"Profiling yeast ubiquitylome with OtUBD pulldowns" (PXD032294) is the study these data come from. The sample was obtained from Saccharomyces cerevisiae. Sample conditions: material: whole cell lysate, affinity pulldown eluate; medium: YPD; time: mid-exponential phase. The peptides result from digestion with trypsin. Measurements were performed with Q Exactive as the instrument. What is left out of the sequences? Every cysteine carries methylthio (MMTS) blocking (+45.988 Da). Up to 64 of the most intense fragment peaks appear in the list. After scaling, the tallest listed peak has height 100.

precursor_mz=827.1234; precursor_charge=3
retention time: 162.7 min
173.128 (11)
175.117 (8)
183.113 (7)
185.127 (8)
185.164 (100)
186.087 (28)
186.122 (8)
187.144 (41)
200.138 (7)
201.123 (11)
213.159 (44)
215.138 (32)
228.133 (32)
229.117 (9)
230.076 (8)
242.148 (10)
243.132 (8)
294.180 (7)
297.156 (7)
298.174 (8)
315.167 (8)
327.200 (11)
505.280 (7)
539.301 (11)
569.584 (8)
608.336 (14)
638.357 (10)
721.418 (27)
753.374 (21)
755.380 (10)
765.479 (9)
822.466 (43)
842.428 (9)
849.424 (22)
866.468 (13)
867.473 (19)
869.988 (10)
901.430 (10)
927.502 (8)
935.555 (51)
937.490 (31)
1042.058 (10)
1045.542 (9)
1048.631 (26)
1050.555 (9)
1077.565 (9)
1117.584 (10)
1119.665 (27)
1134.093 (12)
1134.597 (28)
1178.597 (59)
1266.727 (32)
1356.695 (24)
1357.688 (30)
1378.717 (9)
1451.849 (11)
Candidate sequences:
  VLNADLDGETGKFAILTLNSFLK - confident
Mods: none | Molecular formula: C113H183N27O35 | Monoisotopic mass: 2478.3370 Da | Precursor error: +4.6 ppm | Explained intensity: 42% | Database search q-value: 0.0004 | Precursor neutral mass: 2478.348 Da | Order not shown by the fragments: V1-L2, A4-L6, G8-T10, G11-K12, N19-K23
What each peak is:
173.128 (11) unassigned
175.117 (8) unassigned
183.113 (7) unassigned
185.127 (8) unassigned
185.164 (100) a2
186.087 (28) unassigned
186.122 (8) unassigned
187.144 (41) unassigned
200.138 (7) unassigned
201.123 (11) unassigned
213.159 (44) b2
215.138 (32) unassigned
228.133 (32) unassigned
229.117 (9) unassigned
230.076 (8) unassigned
242.148 (10) unassigned
243.132 (8) unassigned
294.180 (7) unassigned
297.156 (7) unassigned
298.174 (8) unassigned
315.167 (8) unassigned
327.200 (11) b3
505.280 (7) unassigned
539.301 (11) unassigned
569.584 (8) unassigned
608.336 (14) y5
638.357 (10) unassigned
721.418 (27) y6
753.374 (21) unassigned
755.380 (10) unassigned
765.479 (9) unassigned
822.466 (43) y7
842.428 (9) unassigned
849.424 (22) unassigned
866.468 (13) unassigned
867.473 (19) unassigned
869.988 (10) y16^2
901.430 (10) unassigned
927.502 (8) y17^2
935.555 (51) y8
937.490 (31) unassigned
1042.058 (10) unassigned
1045.542 (9) unassigned
1048.631 (26) y9
1050.555 (9) unassigned
1077.565 (9) unassigned
1117.584 (10) unassigned
1119.665 (27) y10
1134.093 (12) y21^2
1134.597 (28) y21^2 isotope
1178.597 (59) unassigned
1266.727 (32) y11
1356.695 (24) unassigned
1357.688 (30) unassigned
1378.717 (9) unassigned
1451.849 (11) y13